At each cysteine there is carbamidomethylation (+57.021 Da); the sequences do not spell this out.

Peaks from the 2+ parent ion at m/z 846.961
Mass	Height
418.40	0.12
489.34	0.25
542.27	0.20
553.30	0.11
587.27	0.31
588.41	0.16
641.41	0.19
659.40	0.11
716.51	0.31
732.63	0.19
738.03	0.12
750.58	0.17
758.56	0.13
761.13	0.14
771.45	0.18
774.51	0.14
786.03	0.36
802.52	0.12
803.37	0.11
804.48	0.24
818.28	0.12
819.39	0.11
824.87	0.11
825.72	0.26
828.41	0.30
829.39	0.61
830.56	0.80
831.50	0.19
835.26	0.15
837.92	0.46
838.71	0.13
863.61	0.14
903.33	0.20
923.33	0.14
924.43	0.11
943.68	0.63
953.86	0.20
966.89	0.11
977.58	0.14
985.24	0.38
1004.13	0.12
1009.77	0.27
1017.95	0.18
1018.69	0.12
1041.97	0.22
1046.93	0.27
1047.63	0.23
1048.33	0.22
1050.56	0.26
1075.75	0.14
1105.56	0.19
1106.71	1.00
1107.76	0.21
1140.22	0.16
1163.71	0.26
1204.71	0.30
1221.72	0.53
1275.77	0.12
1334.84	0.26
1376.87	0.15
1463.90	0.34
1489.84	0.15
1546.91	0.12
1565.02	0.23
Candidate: KTEIDYINGAVATLGK - 99%
Mods: none | Molecular formula: C75H125N19O25 | Matched intensity: 51% | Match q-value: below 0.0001 | Source protein: 2-dehydropantoate 2-reductase (apbA, A0A0H3KAD7) | Stretches of unproven order: none
What each peak is:
y11	1106.71
y9	830.56
y10	943.68
y12	1221.72
p-18^2	837.92
y14	1463.90
y8	716.51
b5	587.27
b11	1204.71
y13	1334.84
y5	489.34
y15	1565.02
y11+i	1107.76
y14^2	732.63
b10	1105.56
y9+i	831.50
b6	750.58
y6	588.41
b14	1489.84
b13	1376.87
b7	863.61
b8	977.58
b15	1546.91
b12	1275.77
y4	418.40
y7	659.40

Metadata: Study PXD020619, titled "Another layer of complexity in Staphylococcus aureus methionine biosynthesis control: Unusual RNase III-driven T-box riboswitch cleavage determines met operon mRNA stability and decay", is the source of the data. This sample is of Staphylococcus aureus subsp. aureus str. Newman origin. Proteins were digested with trypsin. The fragments were produced by CID. Fragment tolerance: 0.5 m/z.